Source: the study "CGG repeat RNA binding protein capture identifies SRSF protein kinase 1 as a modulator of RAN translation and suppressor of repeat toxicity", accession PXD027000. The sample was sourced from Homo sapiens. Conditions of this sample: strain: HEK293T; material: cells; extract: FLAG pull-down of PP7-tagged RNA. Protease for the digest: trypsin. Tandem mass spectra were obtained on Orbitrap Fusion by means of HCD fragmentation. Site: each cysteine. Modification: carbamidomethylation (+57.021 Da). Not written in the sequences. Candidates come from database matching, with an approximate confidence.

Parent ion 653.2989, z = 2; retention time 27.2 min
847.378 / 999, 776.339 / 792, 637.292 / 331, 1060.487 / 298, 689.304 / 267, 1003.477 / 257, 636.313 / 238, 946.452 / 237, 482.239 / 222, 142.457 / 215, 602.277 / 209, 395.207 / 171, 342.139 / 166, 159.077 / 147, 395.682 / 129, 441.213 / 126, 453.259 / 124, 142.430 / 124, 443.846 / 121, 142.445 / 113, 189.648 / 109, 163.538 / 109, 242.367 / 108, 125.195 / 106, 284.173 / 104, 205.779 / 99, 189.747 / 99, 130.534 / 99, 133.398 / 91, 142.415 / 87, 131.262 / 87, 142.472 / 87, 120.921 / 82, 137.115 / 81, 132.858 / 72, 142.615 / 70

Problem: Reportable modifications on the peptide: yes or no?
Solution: Yes - a heavy SILAC label on R14.

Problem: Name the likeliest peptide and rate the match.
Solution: TGSGGVASSSESNR[Label:13C(6)15N(4)] - 99%

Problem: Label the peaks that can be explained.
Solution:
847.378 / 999 y8, 776.339 / 792 y7, 637.292 / 331 ?, 1060.487 / 298 y11, 689.304 / 267 y6, 1003.477 / 257 y10, 636.313 / 238 ?, 946.452 / 237 y9, 482.239 / 222 ?, 142.457 / 215 ?, 602.277 / 209 y5, 395.207 / 171 ?, 342.139 / 166 b5-H2O, 159.077 / 147 b2, 395.682 / 129 ?, 441.213 / 126 b6-H2O, 453.259 / 124 ?, 142.430 / 124 ?, 443.846 / 121 ?, 142.445 / 113 ?, 189.648 / 109 ?, 163.538 / 109 ?, 242.367 / 108 ?, 125.195 / 106 ?, 284.173 / 104 ?, 205.779 / 99 ?, 189.747 / 99 ?, 130.534 / 99 ?, 133.398 / 91 ?, 142.415 / 87 ?, 131.262 / 87 ?, 142.472 / 87 ?, 120.921 / 82 ?, 137.115 / 81 ?, 132.858 / 72 ?, 142.615 / 70 ?

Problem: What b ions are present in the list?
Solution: b2.

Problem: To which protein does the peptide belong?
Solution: Splicing factor 3A subunit 2 (SF3A2, Q15428), residues 11 to 24.